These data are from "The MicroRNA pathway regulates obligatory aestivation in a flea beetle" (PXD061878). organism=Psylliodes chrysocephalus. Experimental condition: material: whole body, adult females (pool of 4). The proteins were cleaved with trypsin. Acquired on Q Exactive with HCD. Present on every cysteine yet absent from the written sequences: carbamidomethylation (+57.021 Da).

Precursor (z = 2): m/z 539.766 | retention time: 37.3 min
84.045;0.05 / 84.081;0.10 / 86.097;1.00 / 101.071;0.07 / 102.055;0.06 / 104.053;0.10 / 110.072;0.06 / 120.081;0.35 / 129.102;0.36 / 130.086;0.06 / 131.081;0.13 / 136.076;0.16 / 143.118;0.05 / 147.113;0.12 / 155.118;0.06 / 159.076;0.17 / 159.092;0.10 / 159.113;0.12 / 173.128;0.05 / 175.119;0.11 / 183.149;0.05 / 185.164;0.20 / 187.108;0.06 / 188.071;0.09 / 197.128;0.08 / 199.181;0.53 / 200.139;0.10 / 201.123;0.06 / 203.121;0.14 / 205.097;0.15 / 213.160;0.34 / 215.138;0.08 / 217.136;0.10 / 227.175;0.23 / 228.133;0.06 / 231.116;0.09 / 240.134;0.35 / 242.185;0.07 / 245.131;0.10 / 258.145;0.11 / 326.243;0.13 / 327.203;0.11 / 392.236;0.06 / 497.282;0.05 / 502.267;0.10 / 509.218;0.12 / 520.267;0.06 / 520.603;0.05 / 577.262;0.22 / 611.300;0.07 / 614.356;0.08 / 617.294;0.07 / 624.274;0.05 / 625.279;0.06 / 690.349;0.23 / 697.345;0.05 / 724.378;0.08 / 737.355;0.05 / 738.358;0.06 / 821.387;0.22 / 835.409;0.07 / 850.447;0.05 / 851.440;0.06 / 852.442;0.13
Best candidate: ASVMIKEDW (confidence 0.99)
PTMs: none
Calculated monoisotopic mass: 1077.5165 Da
Cleavages seen: 5 of 8
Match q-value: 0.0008
Protein match: Glucose-methanol-choline oxidoreductase N-terminal domain-containing protein (PSYICH_LOCUS8905, A0A9P0CX51)
Species: Psylliodes chrysocephalus
Cleavage: one end was not made by the enzyme
Stretches of unproven order: A1-S2, K6-D8
Matched peaks: 84.05 immonium E-H2O, 84.08 immonium K-NH3, 86.10 immonium L/I, 102.06 immonium E, 104.05 immonium M, 131.08 a2, 159.08 b2, 159.09 immonium W, 205.10 y1, 240.13 b3-H2O, 258.15 b3, 502.27 b5, 577.26 y4, 690.35 y5, 821.39 y6